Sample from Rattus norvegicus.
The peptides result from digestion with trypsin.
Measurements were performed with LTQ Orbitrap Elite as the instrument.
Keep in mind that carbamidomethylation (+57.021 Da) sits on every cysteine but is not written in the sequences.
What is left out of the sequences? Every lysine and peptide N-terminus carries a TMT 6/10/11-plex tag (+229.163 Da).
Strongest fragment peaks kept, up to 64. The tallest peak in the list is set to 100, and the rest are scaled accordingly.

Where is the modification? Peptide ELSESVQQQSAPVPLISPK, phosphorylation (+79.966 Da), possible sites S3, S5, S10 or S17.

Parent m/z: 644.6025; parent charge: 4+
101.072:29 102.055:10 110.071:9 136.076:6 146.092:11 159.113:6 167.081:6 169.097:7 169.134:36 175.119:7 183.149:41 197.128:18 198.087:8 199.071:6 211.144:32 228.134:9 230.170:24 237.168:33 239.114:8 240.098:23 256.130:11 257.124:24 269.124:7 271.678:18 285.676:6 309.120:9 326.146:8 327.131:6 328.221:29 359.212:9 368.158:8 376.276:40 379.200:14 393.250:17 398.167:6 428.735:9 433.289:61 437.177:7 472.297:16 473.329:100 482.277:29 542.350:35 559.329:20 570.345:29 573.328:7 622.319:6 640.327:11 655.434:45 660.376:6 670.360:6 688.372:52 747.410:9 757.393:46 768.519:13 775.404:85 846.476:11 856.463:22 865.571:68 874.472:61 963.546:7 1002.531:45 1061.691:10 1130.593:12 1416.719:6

Modification at S17 explains y6²⁺ at 482.277, y3 at 640.327 and y6 at 963.546; modification at S10 does not. Agreement with b5 at 775.404, b6 at 874.472 and b7 at 1002.531 is found for S17 but not for S5. Compatible with b4 at 688.372, b5 at 775.404 and b6 at 874.472: S17. Not compatible: S3. The site is S17, and the peptide is written ELSESVQQQSAPVPLIS[Phospho]PK.

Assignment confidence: 99%
Peaks accounted for: 376.28 y1, 473.33 y2, 237.17 y2²⁺, 640.33 y3, 963.55 y6, 482.28 y6²⁺, 359.21 b1, 472.30 b2, 559.33 b3, 688.37 b4, 775.40 b5, 874.47 b6, 1002.53 b7, 1130.59 b8, 1416.72 b11, 542.35 y3-H3PO4, 622.32 y3-H2O, 271.68 y3-H3PO4²⁺, 655.43 y4-H3PO4, 328.22 y4-H3PO4²⁺, 768.52 y5-H3PO4, 865.57 y6-H3PO4, 433.29 y6-H3PO4²⁺, 1061.69 y8-H3PO4, 670.36 b4-H2O, 757.39 b5-H2O, 856.46 b6-H2O, 660.38 a4, 747.41 a5, 846.48 a6, 169.10 internal AP, 169.13 internal PV-CO, 183.15 internal PL-CO, 197.13 internal PV, 211.14 internal PL, 228.13 internal VQ, 256.13 internal SAP, 257.12 internal QQ, 101.07 immonium Q, 102.06 immonium E, 230.17 cleaved tag